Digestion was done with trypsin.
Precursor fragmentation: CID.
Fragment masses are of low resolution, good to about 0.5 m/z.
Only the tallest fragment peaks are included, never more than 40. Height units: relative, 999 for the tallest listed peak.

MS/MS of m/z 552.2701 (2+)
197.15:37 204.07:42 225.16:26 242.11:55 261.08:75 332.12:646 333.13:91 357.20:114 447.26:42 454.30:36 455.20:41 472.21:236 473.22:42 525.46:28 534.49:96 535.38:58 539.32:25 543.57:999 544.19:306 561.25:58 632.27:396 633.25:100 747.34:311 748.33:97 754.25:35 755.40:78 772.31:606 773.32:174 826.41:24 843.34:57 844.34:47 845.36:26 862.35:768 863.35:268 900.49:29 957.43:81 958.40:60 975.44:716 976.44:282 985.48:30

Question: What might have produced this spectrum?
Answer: KLDDANDAGGK
Reliability: near certain
Not ruled out: none close

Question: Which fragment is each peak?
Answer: 204.07 = y(2); 225.16 = b(2)-NH3; 242.11 = b(2); 261.08 = y(3); 332.12 = y(4); 357.20 = b(3); 447.26 = y(5); 454.30 = b(4)-H2O; 455.20 = b(4)-NH3; 472.21 = b(4); 473.22 = b(4) 13C; 543.57 = prec-H2O(2+); 561.25 = y(6); 632.27 = y(7); 633.25 = y(7) 13C; 747.34 = y(8); 748.33 = y(8) 13C; 754.25 = b(7)-H2O; 755.40 = b(7)-NH3; 772.31 = b(7); 773.32 = b(7) 13C; 826.41 = b(8)-NH3; 843.34 = b(8); 862.35 = y(9); 863.35 = y(9) 13C; 900.49 = b(9); 957.43 = b(10); 975.44 = y(10); 976.44 = y(10) 13C

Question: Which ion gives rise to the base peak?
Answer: Peak at m/z 543.57, assigned prec-H2O(2+): the whole peptide after loss of water.

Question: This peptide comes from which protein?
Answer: DNA topoisomerase 2-beta (TOP2B, Q02880), residues 461 to 471.

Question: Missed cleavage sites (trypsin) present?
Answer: 1 (after K1).

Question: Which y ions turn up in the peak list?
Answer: y2, y3, y4, y5, y6, y7, y8, y9 and y10.